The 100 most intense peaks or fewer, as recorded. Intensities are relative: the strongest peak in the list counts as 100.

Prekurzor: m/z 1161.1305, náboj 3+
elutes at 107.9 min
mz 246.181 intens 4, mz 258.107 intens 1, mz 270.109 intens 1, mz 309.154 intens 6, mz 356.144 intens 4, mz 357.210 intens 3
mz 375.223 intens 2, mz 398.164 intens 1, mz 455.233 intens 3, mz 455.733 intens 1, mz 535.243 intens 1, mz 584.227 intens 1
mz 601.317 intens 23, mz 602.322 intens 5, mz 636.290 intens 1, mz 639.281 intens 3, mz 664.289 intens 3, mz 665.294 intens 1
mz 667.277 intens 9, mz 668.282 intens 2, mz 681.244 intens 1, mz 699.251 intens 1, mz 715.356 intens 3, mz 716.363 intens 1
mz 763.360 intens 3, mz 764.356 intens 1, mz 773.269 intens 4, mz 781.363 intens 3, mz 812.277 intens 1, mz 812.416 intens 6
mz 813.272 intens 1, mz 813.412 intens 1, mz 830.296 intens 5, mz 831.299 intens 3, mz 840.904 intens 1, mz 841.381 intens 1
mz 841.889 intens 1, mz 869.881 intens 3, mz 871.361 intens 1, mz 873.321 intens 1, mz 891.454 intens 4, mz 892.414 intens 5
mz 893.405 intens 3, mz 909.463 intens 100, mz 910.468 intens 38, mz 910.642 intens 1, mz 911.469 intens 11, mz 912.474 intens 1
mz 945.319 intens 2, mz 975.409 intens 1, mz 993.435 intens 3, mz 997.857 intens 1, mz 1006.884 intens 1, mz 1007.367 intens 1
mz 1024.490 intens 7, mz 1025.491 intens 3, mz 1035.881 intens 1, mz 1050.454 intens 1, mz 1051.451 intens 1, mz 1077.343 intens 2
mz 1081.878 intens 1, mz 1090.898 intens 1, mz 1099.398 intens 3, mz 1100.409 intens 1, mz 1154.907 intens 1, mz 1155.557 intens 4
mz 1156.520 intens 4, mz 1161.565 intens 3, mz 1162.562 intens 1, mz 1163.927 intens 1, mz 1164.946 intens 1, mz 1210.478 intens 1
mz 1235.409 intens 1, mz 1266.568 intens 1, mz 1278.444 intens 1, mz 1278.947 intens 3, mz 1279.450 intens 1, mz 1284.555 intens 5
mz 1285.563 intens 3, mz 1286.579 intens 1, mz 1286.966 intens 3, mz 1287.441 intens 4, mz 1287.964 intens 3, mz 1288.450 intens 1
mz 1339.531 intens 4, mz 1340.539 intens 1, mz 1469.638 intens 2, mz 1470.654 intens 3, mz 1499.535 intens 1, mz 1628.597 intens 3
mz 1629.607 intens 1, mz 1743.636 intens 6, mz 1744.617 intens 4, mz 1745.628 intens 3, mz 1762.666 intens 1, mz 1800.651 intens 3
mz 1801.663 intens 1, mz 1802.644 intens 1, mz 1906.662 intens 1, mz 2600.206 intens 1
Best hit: SQEQGHPQTGC(cam)EC(cam)EDGPDGQEMDPPNPEEVK
ID confidence: 99%
Mods: carbamidomethylation on C11 and carbamidomethylation on C13
Molecular formula: C138H209N41O59S3
Precursor error: -2.3 ppm
Matched intensity: 78%
Cleavages seen: 19 of 30
Observed mass: 3480.370 Da
Stretches of unproven order: S1-H6, P7-T9, P17-D18, G19-Q20, P27-E28, V30-K31
Peak assignments: {"246.181": "y2", "375.223": "y3", "601.317": "y5", "715.356": "y6", "812.416": "y7", "909.463": "y8", "455.233": "y8(2+)", "1024.490": "y9", "1284.555": "y11", "1469.638": "y13", "841.381": "y15(2+)", "869.881": "y16(2+)", "667.277": "b6", "993.435": "b9", "1050.454": "b10", "1210.478": "b11", "1339.531": "b12", "1499.535": "b13", "1628.597": "b14", "1743.636": "b15", "1800.651": "b16", "1006.884": "b18(2+)", "1099.398": "b20(2+)", "1163.927": "b21(2+)", "1286.966": "b23(2+)", "357.210": "y3-H2O", "891.454": "y8-H2O", "1266.568": "y11-H2O", "975.409": "b9-H2O", "997.857": "b18-H2O(2+)", "1090.898": "b20-NH3(2+)", "1154.907": "b21-H2O(2+)", "1278.444": "b23-NH3(2+)", "639.281": "a6", "258.107": "internal QE", "270.109": "internal DGP", "309.154": "internal PPN", "356.144": "internal PEE", "398.164": "internal PDGQ", "664.289": "internal PPNPEE", "455.733": "y8(2+) M+1", "602.322": "y5 M+1", "665.294": "internal PPNPEE M+1", "668.282": "b6 M+1", "716.363": "y6 M+1", "841.889": "y15(2+) M+1", "910.468": "y8 M+1", "911.469": "y8 M+2", "912.474": "y8 M+3", "1025.491": "y9 M+1", "1051.451": "b10 M+1", "1278.947": "b23-NH3(2+) M+1", "1279.450": "b23-NH3(2+) M+2", "1285.563": "y11 M+1", "1340.539": "b12 M+1", "1629.607": "b14 M+1", "1801.663": "b16 M+1"}

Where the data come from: The sample was prepared from Homo sapiens. The sample: material: glioblastoma cell line cells. The method of fragmentation was HCD.